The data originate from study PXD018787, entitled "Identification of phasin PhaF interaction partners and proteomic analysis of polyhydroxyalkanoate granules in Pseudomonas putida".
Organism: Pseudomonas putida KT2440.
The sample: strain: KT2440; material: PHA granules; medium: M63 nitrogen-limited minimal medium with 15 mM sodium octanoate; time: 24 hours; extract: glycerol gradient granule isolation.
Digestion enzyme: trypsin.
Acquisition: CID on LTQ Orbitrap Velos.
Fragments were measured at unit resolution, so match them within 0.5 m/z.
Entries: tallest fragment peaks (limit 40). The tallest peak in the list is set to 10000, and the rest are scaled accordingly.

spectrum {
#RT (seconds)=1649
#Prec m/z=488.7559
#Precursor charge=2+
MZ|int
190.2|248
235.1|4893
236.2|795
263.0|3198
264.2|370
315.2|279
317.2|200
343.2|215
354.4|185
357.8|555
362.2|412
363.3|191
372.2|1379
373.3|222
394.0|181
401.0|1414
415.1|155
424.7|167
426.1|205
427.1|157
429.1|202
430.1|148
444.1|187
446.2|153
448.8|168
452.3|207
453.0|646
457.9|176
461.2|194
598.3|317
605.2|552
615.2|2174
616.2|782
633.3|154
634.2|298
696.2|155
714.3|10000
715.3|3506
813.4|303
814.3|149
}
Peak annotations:
* 235.1 = a2
* 263.0 = b2
* 315.2 = y3
* 357.8 = y7++
* 362.2 = b3
* 372.2 = y4
* 373.3 = y4 iso1
* 598.3 = y6-NH3
* 605.2 = b5
* 615.2 = y6
* 616.2 = y6 iso1
* 634.2 = a6
* 714.3 = y7
* 715.3 = y7 iso1
Hits:
1. YVVQDGPAK - 0.99
Molecular formula: C44H69N11O14
Calculated monoisotopic mass: 975.5025 Da
Precursor mass error: -5.4 ppm
Cleavages seen: 4 of 8
Source protein: Outer-membrane porin D (oprQ, Q88R66)
Location: 391-399
Organism: Pseudomonas putida
Observed mass: 975.497 Da